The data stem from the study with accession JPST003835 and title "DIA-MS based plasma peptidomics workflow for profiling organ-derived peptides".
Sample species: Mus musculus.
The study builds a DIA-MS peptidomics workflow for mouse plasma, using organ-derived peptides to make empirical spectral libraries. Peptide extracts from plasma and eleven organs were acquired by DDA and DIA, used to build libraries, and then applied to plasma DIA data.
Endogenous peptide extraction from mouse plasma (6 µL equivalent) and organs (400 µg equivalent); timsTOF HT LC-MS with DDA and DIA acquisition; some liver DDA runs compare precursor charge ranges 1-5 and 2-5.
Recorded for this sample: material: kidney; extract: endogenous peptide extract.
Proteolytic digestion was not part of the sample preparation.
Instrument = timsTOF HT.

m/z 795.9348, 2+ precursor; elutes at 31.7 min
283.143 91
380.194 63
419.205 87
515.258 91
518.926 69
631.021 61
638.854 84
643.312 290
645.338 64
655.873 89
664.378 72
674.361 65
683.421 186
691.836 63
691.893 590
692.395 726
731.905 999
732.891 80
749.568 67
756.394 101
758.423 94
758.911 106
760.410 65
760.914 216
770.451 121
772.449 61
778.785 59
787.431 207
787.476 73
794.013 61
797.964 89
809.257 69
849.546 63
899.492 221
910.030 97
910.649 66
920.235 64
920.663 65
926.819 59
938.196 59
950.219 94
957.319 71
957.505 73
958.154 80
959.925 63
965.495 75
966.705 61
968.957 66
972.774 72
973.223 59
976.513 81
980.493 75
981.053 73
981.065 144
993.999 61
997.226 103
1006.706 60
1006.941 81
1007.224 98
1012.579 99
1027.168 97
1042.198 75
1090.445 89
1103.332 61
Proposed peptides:
1) AGPGPGAALESPRQLLG, secure, 99%
Modified residues: none | Chemical formula: C69H115N21O22 | Error: +1.6 ppm | Intensity explained: 30% | Bond coverage: 10 of 16 | Source protein: E3 ubiquitin-protein ligase HECTD3 (Hectd3, Q3U487) | Position in protein: 2-18 | Organism: Mus musculus | Observed mass: 1589.855 Da | Order not fixed by the main ion series: P3-G4, G6-A8, P12-Q14
Ion assignments: b4 = 283.143; b5 = 380.194; b6-H2O = 419.205; b14 2+ = 645.338; b9-H2O = 674.361; y6 = 683.421; y15 2+ = 731.905; b16 2+ = 758.423; y16 2+ = 760.410; y7 = 770.451; prec-NH3 2+ = 787.431; y8 = 899.492; y9 = 1012.579